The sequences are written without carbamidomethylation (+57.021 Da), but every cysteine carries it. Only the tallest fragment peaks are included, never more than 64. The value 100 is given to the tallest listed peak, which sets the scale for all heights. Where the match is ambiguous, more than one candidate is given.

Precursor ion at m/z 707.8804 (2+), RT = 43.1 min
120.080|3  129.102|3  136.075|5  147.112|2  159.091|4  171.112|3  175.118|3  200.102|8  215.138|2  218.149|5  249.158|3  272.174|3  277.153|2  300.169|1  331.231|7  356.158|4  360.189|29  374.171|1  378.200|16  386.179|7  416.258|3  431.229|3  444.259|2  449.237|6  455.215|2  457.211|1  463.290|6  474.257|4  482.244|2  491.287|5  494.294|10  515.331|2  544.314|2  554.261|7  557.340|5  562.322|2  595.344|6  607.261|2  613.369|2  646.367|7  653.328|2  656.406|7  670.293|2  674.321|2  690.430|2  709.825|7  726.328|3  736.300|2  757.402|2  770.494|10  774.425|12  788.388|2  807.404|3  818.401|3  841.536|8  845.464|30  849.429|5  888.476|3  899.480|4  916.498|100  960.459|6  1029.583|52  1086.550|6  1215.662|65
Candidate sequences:
1. AQWIAAQMVALGR - 0.99
Chemical formula: C63H103N19O16S; Explained intensity: 59%; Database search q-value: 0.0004; Measured neutral mass: 1413.746 Da; Order taken from the database: A1-Q2, A10-G12
Peaks accounted for: 916.498: y(9) | 1215.662: y(11) | 1029.583: y(10) | 845.464: y(8) | 774.425: y(7) | 200.102: b(2) | 386.179: b(3) | 646.367: y(6) | 899.480: y(9)-NH3 | 159.091: immonium W | 416.258: y(4) | 272.174: int WI-CO | 175.118: y(1) | 171.112: int VA | 757.402: y(7)-NH3 | 515.331: y(5) | 300.169: int WI

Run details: Sample: Polytomella sp. SAG 198.80. Conditions of this sample: strain: SAG 198.80; material: cells; medium: HAP medium with acetate (1 gC/L); time: exponential growth phase. Enzymatic digestion was performed using trypsin. Data were collected on Q Exactive HF.